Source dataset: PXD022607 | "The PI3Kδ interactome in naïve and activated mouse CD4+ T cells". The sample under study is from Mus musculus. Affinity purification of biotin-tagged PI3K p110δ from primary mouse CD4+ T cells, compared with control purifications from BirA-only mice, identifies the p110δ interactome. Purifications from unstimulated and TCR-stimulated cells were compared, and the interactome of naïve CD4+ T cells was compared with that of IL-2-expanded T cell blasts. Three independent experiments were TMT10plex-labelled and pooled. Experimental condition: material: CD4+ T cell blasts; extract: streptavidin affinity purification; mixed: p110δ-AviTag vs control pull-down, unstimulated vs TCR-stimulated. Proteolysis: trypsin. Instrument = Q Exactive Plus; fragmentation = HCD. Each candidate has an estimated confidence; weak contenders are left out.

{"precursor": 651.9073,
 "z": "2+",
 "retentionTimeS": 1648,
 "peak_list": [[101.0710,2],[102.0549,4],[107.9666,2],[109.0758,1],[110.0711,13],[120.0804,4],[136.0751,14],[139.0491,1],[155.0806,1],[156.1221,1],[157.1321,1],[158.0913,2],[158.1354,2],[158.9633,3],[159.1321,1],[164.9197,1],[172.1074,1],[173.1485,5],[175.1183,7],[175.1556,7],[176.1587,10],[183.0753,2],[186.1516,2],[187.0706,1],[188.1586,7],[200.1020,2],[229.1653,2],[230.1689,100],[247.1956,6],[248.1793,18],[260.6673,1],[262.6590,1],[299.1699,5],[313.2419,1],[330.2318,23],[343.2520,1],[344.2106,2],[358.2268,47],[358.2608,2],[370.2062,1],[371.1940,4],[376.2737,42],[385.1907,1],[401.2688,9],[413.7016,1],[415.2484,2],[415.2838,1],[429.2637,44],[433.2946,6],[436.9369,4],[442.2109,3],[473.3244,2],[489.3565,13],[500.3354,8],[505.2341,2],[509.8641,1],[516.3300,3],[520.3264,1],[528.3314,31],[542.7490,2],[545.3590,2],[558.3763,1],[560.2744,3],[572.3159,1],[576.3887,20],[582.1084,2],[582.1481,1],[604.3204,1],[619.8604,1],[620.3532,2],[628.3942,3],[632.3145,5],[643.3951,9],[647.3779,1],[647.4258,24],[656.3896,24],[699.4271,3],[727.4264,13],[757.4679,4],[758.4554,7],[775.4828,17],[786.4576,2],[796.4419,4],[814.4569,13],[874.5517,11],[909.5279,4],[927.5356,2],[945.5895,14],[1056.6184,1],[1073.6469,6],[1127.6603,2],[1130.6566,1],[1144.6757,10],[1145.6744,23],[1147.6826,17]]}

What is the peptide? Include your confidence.
[TMT6plex]-QAVQASIK[TMT6plex]
Estimated confidence: firm
Runners-up: none found

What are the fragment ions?
101.0710,immonium Q
172.1074,QA-CO internal
200.1020,QA internal
230.1689,tag ion
299.1699,AVQ internal
330.2318,a1+
358.2268,b1+
358.2608,y1-H2O+
370.2062,AVQA internal
376.2737,y1+
401.2688,a2+
429.2637,b2+
489.3565,y2+
500.3354,a3+
528.3314,b3+
558.3763,y3-H2O+
576.3887,y3+
628.3942,a4+
643.3951,precursor-NH3++
647.4258,y4+
656.3896,b4+
699.4271,a5+
727.4264,b5+
757.4679,y5-H2O+
758.4554,y5-NH3+
775.4828,y5+
786.4576,a6+
796.4419,b6-H2O+
814.4569,b6+
874.5517,y6+
909.5279,b7-H2O+
927.5356,b7+
945.5895,y7+

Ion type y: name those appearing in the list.
y1, y2, y3, y4, y5, y6 and y7.

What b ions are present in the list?
b1, b2, b3, b4, b5, b6 and b7.